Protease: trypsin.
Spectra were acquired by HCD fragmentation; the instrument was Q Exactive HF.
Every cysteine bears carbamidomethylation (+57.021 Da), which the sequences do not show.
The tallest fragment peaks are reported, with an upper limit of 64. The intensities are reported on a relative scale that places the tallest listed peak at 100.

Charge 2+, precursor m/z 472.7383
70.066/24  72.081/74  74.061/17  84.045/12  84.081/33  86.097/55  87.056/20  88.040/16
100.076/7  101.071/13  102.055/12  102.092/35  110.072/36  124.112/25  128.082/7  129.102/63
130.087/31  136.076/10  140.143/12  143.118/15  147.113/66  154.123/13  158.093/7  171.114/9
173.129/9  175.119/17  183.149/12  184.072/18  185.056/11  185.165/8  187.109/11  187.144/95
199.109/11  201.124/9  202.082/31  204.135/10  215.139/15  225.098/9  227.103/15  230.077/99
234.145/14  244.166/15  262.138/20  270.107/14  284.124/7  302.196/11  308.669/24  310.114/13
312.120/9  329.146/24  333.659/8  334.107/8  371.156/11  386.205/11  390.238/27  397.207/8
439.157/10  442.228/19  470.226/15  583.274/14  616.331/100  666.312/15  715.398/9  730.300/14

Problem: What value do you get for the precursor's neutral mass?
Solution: 943.462 Da, the result of (m/z minus 1.00728) times 2.

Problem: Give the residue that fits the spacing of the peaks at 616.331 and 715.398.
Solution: The difference is 99.067, which corresponds to valine (V), residue mass 99.068.

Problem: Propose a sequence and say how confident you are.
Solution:
  NDVPESGVK	0.98

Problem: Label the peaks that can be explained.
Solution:
  70.066 imm(P)
  72.081 imm(V)
  84.045 imm(E-H2O)
  84.081 imm(K-NH3)
  87.056 a1
  88.040 imm(D)
  102.055 imm(E)
  129.102 y1-H2O
  130.087 y1-NH3
  147.113 y1
  187.109 y4-NH3(2+)
  202.082 a2
  230.077 b2
  308.669 y6(2+)
  312.120 b3-NH3
  329.146 b3
  371.156 internal PESG
  390.238 y4
  470.226 internal PESGV
  616.331 y6
  715.398 y7

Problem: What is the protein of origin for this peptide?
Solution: Uncharacterized protein (B0205.10, O61747, Caenorhabditis elegans), residues 358 to 366; number of other genes with the same peptide: 1.

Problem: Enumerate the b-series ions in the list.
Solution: b2 and b3.

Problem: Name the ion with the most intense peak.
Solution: The ion y6 accounts for m/z 616.331: the last 6 residues (PESGVK), charge 1+.